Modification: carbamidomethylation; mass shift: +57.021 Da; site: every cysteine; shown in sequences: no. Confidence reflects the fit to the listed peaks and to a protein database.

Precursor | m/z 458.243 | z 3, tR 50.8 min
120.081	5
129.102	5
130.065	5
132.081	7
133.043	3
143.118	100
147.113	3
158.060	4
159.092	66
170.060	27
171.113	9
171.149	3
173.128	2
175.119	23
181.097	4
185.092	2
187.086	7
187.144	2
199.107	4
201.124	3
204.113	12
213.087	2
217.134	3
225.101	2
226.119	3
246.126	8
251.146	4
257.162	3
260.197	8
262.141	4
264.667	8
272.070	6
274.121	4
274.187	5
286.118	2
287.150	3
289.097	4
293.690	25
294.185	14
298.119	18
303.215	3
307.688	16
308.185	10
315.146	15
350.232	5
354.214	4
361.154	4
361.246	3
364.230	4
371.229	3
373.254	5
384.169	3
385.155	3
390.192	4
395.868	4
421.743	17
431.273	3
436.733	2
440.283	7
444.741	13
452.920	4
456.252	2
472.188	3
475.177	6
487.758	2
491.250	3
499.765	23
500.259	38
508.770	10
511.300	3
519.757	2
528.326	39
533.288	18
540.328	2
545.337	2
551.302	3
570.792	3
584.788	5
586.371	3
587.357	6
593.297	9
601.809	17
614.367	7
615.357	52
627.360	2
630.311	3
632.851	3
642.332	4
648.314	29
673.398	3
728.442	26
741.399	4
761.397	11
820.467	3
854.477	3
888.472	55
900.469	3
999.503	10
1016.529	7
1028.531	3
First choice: GIWQCLSPQKR - 0.99
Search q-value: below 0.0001; Protein match: RPE-retinal G protein-coupled receptor (RGR, P47804); Order not fixed by the main ion series: G1-I2
Fragment ions: 175.119 is y1, 303.215 is y2, 431.273 is y3, 528.326 is y4, 264.667 is y4++, 615.357 is y5, 308.185 is y5++, 728.442 is y6, 888.472 is y7, 444.741 is y7++, 1016.529 is y8, 508.770 is y8++, 601.809 is y9++, 171.113 is b2, 511.300 is y4-NH3, 999.503 is y8-NH3, 499.765 is y8-H2O++, 500.259 is y8-NH3++, 593.297 is y9-NH3++, 143.118 is a2, 173.128 is internal LS-CO, 185.092 is internal SP, 201.124 is internal LS, 226.119 is internal PQ, 246.126 is internal CL-CO, 257.162 is internal QK, 274.121 is internal CL, 287.150 is internal WQ-CO, 289.097 is internal QC, 315.146 is internal WQ, 354.214 is internal PQK, 361.154 is internal CLS, 475.177 is internal WQC, 133.043 is Imm-C(cam), 159.092 is Imm-W

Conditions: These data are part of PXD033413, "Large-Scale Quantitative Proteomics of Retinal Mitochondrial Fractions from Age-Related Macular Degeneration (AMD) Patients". Organism: Homo sapiens. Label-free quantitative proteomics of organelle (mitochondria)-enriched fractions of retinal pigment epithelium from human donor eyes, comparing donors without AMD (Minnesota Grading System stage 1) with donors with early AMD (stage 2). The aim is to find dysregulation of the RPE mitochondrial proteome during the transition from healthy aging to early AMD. The sample: material: retinal pigment epithelium, organelle-enriched fraction; clinical group: early AMD (Minnesota Grading System stage 2). Digestion was done with trypsin. The peptides were measured on Orbitrap Fusion Lumos.